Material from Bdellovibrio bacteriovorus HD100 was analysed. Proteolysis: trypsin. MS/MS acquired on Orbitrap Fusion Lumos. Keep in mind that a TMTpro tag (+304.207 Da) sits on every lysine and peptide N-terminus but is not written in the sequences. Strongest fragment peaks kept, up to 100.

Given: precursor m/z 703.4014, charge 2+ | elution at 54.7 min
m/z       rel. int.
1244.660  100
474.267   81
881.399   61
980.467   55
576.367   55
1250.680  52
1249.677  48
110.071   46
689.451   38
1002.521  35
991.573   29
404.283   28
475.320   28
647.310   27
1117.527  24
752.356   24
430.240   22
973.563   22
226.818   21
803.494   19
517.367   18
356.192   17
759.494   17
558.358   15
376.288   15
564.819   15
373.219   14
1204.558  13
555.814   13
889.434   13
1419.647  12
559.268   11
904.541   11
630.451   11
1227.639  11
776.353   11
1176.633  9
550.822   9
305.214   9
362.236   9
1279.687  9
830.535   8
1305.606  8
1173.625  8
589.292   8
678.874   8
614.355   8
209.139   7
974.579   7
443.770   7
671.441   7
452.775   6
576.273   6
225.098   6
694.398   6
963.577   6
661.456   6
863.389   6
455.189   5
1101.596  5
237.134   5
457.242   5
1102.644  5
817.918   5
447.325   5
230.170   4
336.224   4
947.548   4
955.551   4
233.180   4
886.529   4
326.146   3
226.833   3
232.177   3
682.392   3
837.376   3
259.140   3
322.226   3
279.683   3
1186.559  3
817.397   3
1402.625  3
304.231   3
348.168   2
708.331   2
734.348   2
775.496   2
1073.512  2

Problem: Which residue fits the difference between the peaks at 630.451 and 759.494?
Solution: The gap amounts to 129.043; the matching residue is glutamate (E) at residue mass 129.043.

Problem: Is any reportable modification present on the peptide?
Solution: No, there is none to report.

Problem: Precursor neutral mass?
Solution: 1404.788 Da, i.e. (m/z − 1.00728) × 2.

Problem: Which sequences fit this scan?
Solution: VLIEASGQER
Certainty: secure
Next best: none

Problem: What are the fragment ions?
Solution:
- y9, 1002.521
- b1, 404.283
- y6, 647.310
- b2, 517.367
- b4, 759.494
- a1, 376.288
- y8, 889.434
- b3, 630.451
- y7, 776.353
- cleaved tag, 305.214
- b5, 830.535
- b7, 974.579
- y5, 576.273
- prec-H2O 2+, 694.398
- b8, 1102.644
Apparently also in the isolation window: GITINTSHVEYDTPTR [z=3] - y3 373.219, y4 474.267, b2 475.320, b3 576.367, y5 589.292, b4 689.451, y6 752.356, b5 803.494, y7 881.399, b6 904.541, y8 980.467, b7 991.573, y9 1117.527, y10 1204.558, y11 1305.606, y12 1419.647